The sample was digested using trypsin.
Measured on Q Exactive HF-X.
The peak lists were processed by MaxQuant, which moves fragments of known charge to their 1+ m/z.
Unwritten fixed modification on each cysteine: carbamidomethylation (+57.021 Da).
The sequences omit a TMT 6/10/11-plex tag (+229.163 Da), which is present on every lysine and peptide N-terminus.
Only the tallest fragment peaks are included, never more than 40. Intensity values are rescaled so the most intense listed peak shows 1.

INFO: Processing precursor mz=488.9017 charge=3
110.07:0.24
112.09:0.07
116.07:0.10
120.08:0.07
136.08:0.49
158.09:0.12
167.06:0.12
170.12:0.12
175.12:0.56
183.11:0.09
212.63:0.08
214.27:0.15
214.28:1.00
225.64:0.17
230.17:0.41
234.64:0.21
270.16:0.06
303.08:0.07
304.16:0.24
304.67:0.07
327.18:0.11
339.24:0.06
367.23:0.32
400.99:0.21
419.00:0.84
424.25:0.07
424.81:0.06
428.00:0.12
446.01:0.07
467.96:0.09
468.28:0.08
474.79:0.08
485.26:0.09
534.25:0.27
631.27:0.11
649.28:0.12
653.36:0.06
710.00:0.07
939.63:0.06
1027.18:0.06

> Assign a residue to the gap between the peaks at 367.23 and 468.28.
Gap 101.05: threonine (T), residue mass 101.05.

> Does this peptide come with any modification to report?
Modifications to report: none.

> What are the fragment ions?
175.12: y1
304.16: y2
534.25: y4
649.28: y5
367.23: b1
468.28: b2
234.64: b2(2+)
270.16: b3(2+)
653.36: b4
327.18: b4(2+)
158.09: y1-NH3
631.27: y5-H2O
225.64: b2-H2O(2+)
339.24: a1
110.07: imm H
112.09: imm R-NH3
136.08: imm Y
230.17: tag ion

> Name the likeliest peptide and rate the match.
HTANYDTEER
Match confidence: high, 99%
Not ruled out: none

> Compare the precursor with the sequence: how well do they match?
Error in ppm: -0.8 (calculated m/z 488.9021).